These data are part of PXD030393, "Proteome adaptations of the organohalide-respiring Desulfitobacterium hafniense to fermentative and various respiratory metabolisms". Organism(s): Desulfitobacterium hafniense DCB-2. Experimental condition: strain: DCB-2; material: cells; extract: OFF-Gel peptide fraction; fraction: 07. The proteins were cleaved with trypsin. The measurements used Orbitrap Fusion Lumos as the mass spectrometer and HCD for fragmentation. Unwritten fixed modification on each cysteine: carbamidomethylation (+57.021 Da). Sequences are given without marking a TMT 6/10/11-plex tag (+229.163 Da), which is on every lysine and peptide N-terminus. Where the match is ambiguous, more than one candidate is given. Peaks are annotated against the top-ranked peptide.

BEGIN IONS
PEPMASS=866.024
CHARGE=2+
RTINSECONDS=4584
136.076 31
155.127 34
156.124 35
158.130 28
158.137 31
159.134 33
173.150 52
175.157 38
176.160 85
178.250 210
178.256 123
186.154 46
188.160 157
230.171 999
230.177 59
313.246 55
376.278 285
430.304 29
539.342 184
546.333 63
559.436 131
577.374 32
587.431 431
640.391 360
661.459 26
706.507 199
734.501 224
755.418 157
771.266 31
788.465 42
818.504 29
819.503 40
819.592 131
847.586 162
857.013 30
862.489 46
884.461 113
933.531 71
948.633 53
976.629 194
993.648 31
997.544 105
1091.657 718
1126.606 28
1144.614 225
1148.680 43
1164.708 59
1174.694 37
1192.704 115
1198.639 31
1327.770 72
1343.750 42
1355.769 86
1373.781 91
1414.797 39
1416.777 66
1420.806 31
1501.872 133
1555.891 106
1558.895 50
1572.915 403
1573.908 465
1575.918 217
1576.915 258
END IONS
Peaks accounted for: 376.278 y1, 539.342 y2, 640.391 y3, 755.418 y4, 884.461 y5, 997.544 y6, 1144.614 y7, 587.431 b1, 734.501 b2, 847.586 b3, 976.629 b4, 1091.657 b5, 546.333 b5²⁺, 1192.704 b6, 1355.769 b7, 1126.606 y7-H2O, 1174.694 b6-H2O, 559.436 a1, 706.507 a2, 819.592 a3, 948.633 a4, 1164.708 a6, 1327.770 a7, 857.013 p-H2O²⁺, 136.076 imm. Y, 230.171 intact tag
Interpretation: KFIEDTYK [almost certain, 99%]
Calculated mass: 1730.0223 Da | Bond coverage: 7 of 7 | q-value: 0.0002 | Species: Desulfitobacterium hafniense | Precursor neutral mass: 1730.033 Da